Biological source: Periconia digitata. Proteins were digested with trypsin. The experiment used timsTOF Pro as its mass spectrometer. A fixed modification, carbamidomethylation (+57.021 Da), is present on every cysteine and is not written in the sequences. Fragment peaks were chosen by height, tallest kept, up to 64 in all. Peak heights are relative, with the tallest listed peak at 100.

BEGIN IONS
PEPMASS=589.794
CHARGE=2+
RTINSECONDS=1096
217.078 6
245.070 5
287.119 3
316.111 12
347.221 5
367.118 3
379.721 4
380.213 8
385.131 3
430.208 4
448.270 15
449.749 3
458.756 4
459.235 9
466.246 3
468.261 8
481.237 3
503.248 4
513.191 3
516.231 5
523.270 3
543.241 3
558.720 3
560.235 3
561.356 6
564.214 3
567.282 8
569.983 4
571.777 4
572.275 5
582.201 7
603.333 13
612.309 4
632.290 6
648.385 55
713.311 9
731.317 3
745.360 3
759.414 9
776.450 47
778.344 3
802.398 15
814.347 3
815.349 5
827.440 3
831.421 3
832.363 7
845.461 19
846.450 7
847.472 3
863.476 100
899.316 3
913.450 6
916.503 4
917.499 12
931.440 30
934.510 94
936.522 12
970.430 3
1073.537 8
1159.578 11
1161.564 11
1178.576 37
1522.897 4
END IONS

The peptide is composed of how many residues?
11 residues.

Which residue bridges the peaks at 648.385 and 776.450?
That is a gap of 128.065, so it matches glutamine (Q) (residue mass 128.059).

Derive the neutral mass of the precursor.
The value is 1177.573 Da, the product of (m/z − 1.00728) and 2.

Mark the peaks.
ion	m/z
a2	217.078
b2	245.070
b3	316.111
y3	347.221
y7-H2O++	379.721
y7-NH3++	380.213
b4-H2O	385.131
y4	448.270
y9-H2O++	458.756
b5-H2O	513.191
y10-H2O++	523.270
y5	561.356
y6	648.385
b7-H2O	713.311
b7	731.317
y7-NH3	759.414
y7	776.450
b8-H2O	814.347
b8-NH3	815.349
b8	832.363
y8-H2O	845.461
y8-NH3	846.450
y8	863.476
y9-H2O	916.503
y9-NH3	917.499
y9	934.510
prec	1178.576

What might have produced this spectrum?
DEASQSITSLK
Est. probability: 99%

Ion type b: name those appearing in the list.
b2, b3, b7 and b8.

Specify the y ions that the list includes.
y3, y4, y5, y6, y7, y8 and y9.

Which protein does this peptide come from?
Tail specific protease domain-containing protein (PDIGIT_LOCUS2772, A0A9W4U5P7), residues 83 to 93.